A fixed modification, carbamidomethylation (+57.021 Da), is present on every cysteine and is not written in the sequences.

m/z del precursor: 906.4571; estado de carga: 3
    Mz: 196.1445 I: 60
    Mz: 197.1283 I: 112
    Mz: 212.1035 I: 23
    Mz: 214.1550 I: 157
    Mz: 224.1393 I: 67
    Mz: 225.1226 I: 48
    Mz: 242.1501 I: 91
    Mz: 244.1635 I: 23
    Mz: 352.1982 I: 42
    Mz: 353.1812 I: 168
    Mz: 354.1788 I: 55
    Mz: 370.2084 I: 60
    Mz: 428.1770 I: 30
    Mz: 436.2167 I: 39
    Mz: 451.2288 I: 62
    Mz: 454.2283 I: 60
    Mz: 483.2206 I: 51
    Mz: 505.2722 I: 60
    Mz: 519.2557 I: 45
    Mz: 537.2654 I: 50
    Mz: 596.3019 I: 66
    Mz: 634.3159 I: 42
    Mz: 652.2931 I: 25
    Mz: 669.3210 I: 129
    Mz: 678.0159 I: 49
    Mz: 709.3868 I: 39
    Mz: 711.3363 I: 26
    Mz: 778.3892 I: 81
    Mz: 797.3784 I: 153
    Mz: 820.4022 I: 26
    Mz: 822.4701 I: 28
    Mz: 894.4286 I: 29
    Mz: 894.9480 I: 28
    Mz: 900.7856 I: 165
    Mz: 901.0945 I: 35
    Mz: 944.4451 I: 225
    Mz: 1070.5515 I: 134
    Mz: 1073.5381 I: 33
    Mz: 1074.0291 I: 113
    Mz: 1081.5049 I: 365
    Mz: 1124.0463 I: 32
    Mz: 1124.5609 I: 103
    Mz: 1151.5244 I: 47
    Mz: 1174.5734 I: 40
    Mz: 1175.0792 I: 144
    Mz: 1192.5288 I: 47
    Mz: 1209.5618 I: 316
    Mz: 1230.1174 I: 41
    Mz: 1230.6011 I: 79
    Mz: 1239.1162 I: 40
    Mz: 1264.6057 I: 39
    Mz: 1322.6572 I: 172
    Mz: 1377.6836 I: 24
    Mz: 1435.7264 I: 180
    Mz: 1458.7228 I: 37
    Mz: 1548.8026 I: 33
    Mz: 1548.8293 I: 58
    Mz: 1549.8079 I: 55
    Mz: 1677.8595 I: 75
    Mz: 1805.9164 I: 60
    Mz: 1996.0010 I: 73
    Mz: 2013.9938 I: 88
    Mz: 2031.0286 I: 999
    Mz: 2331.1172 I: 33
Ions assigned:
* 505.2722 = y5
* 634.3159 = y6
* 797.3784 = y7
* 944.4451 = y8
* 1081.5049 = y9
* 1209.5618 = y10
* 1322.6572 = y11
* 1435.7264 = y12
* 1548.8293 = y13
* 1677.8595 = y14
* 1805.9164 = y15
* 2031.0286 = y17
* 1073.5381 = y18^2+
* 1124.0463 = y19^2+
* 1174.5734 = y20^2+
* 242.1501 = b2
* 370.2084 = b3
* 1192.5288 = y10-NH3
* 894.9480 = y15-NH3^2+
* 2013.9938 = y17-NH3
* 2331.1172 = y20-NH3
* 224.1393 = b2-H2O
* 225.1226 = b2-NH3
* 352.1982 = b3-H2O
* 353.1812 = b3-NH3
* 454.2283 = b4-NH3
* 669.3210 = b6-H2O
* 894.4286 = b8-H2O
* 1151.5244 = b10-H2O
* 1264.6057 = b11-H2O
* 214.1550 = a2
* 900.7856 = prec-NH3^3+
* 354.1788 = internal PQQ
* 483.2206 = internal PQQE
* 596.3019 = internal PQQEL
* 709.3868 = internal PQQELL
Best match: QLQTTDPQQELLIQHFYETSAAR [99%]
Mods: none
Chemical formula: C119H185N33O40
Calculated mass: 2716.3457 Da
Explained intensity: 73%
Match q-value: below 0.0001
Species: Sordaria macrospora
Measured neutral mass: 2716.349 Da
Residues whose order the peaks leave open: Q1-L2, P7-Q8, T19-R23

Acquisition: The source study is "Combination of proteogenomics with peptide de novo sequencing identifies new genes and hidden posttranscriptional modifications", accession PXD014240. Sample from Sordaria macrospora. Sample details: strain: R19027 (wild type); genotype: wild type; genome: PRJNA391581; material: mycelium; time: 7 days; medium: BMM liquid medium; method: trypsin digestion, pH 8. The proteins had been digested by trypsin.